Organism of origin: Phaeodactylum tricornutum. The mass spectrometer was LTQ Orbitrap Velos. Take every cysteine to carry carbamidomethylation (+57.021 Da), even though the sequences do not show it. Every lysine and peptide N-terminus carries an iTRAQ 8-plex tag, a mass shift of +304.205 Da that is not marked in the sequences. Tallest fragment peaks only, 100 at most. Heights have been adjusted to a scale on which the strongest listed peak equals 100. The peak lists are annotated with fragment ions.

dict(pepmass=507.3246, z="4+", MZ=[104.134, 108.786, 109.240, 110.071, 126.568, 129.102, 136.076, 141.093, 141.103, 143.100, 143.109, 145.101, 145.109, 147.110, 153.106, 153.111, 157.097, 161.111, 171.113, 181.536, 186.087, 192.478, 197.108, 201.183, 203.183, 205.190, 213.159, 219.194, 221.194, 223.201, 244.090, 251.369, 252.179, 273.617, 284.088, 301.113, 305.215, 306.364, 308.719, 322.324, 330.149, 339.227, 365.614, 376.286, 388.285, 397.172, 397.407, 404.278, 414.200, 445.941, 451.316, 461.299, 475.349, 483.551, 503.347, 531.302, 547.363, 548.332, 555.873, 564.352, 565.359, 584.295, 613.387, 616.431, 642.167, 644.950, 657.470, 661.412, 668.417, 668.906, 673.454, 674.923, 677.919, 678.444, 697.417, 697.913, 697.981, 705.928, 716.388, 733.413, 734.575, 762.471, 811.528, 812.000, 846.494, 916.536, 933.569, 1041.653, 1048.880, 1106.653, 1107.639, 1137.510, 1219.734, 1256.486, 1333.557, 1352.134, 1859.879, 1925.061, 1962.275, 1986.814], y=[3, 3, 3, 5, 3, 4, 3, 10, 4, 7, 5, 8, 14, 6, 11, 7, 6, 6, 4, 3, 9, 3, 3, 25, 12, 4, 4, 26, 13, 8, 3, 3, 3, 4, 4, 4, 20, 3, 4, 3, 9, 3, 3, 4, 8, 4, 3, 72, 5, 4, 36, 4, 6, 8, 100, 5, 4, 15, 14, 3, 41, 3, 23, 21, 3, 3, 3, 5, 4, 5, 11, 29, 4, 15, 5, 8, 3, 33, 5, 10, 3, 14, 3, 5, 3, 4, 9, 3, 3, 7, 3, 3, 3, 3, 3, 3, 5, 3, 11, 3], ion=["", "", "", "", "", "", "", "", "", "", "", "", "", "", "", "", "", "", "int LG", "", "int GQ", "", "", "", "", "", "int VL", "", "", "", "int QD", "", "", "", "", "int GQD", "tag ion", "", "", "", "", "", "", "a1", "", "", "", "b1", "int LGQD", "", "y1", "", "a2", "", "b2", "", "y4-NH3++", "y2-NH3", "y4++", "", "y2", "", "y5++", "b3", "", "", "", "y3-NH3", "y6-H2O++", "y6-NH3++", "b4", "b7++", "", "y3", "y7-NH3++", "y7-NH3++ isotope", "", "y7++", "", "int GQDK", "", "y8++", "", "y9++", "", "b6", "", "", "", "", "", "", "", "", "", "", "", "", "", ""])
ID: VVLGQDKLNK
Chance of being right: 0.99
Elemental formula: C70[13C]21H160N23[15N]3O24; Calculated mass: 2025.2714 Da; Mass error: -1.1 ppm; Observed mass: 2025.269 Da; Order not fixed by the main ion series: none